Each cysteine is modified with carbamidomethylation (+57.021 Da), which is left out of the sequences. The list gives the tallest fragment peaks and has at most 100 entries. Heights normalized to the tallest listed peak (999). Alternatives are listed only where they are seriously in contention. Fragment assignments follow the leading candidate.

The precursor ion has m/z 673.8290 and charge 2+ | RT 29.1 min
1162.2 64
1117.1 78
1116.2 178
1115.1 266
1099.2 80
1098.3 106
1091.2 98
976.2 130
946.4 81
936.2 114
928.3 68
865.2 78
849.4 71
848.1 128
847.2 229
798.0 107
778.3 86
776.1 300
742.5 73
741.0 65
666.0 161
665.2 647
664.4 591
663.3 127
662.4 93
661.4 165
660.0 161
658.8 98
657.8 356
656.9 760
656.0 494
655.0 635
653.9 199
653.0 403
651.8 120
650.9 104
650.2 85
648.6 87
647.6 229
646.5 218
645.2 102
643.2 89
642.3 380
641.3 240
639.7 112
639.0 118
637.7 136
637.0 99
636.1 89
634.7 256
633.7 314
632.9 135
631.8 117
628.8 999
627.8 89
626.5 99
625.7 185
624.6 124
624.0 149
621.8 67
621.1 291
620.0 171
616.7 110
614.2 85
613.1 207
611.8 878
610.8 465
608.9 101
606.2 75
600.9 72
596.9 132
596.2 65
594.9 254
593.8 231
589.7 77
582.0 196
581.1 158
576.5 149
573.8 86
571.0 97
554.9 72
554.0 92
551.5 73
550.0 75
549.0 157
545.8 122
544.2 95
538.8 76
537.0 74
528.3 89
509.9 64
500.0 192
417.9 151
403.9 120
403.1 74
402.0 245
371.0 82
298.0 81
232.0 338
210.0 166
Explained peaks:
* 232.0 = y2
* 402.0 = y4
* 549.0 = y5
* 776.1 = y7
* 847.2 = y8
* 976.2 = y9
* 545.8 = y10(2+)
* 581.1 = y11(2+)
* 616.7 = y12(2+)
* 371.0 = b4
* 500.0 = b5
* 571.0 = b6
* 798.0 = b8
* 1115.1 = b11
* 554.0 = b6-NH3
* 653.0 = b7-NH3
* 928.3 = b9-NH3
* 1098.3 = b11-NH3
* 664.4 = p-H2O(2+)
* 403.1 = y4+i
* 550.0 = y5+i
* 653.9 = b7-NH3+i
* 848.1 = y8+i
* 1099.2 = b11-NH3+i
* 1116.2 = b11+i
Suggested sequence: NAANEAVQM(ox)GIGR (99%)
Mods: oxidation on M9; Formula: C53H91N19O20S; Precursor mass error: +1.9 ppm; Cleavages seen: 9 of 12; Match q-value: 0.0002; Measured neutral mass: 1345.643 Da; Order not shown by the fragments: V7-Q8, G10-I11, G12-R13

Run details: Peptides were produced with trypsin as the protease. Fragmentation method: CID. Expect fragment mass errors of up to 0.5 m/z.